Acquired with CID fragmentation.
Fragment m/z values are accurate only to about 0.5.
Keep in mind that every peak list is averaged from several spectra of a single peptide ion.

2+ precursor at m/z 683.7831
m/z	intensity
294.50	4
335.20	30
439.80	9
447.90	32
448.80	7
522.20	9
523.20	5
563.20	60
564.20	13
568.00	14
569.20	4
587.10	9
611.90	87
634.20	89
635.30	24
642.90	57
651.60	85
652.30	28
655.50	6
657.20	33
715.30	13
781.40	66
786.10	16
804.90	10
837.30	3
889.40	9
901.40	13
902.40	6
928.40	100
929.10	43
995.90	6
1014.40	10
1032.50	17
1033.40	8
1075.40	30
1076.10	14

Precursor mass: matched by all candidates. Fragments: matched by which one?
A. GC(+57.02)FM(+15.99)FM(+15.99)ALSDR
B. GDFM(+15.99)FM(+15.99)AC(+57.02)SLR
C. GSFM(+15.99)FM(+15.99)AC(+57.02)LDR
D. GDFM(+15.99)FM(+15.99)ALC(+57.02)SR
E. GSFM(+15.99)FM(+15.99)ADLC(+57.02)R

E
In terms of matched b and y ions, the counts are 1 for A, 1 for B, 7 for C, 1 for D and 10 for E.

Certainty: high, 99%
Peaks accounted for: 335.20 y2; 563.20 y4; 564.20 y4 isotope; 611.90 y9(2+); 634.20 y5; 635.30 y5 isotope; 655.50 y10(2+); 715.30 b6-H2O; 781.40 y6; 786.10 b7-H2O; 901.40 b8-H2O; 902.40 b8-H2O isotope; 928.40 y7; 1014.40 b9-H2O; 1032.50 b9; 1033.40 b9 isotope; 1075.40 y8